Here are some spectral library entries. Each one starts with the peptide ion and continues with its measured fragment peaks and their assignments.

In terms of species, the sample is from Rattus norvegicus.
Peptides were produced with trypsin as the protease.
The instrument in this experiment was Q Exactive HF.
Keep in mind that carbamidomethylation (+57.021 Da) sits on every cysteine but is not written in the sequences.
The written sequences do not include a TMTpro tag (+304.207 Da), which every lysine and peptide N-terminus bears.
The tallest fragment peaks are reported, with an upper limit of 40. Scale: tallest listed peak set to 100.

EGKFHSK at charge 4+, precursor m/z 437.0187
110.071 [100.0%] <immonium H>
120.081 [27.9%] <immonium F>
230.171 [7.2%]
305.215 [10.9%] <cleaved tag>
323.225 [32.1%]
388.288 [5.3%]
418.299 [5.2%]
451.320 [22.4%] <y1>
487.320 [4.6%]
538.352 [62.6%] <y2>
601.363 [4.5%]
657.400 [5.5%] <y3-H2O>
675.412 [15.5%] <y3>
748.430 [4.8%]
809.538 [8.4%]
882.519 [9.4%]
887.534 [7.8%]
895.586 [11.6%] <a3>
910.513 [6.4%]
915.531 [5.6%]
923.581 [47.5%] <b3>
1019.578 [6.6%]
1024.592 [9.4%]
1042.655 [64.9%] <a4>
1070.649 [51.1%] <b4>
1179.714 [12.3%] <a5>
1207.709 [5.1%] <b5>
1406.762 [7.2%]
1412.785 [5.4%]
1424.780 [11.0%]
1429.801 [6.9%]
1434.821 [8.8%]
1436.818 [4.8%]
1439.857 [7.0%]
1566.901 [7.9%]
1571.918 [5.9%]
1583.916 [11.7%]
1588.931 [19.8%]
1727.042 [7.5%]
1745.055 [10.5%] <precursor>
P(correct): 0.95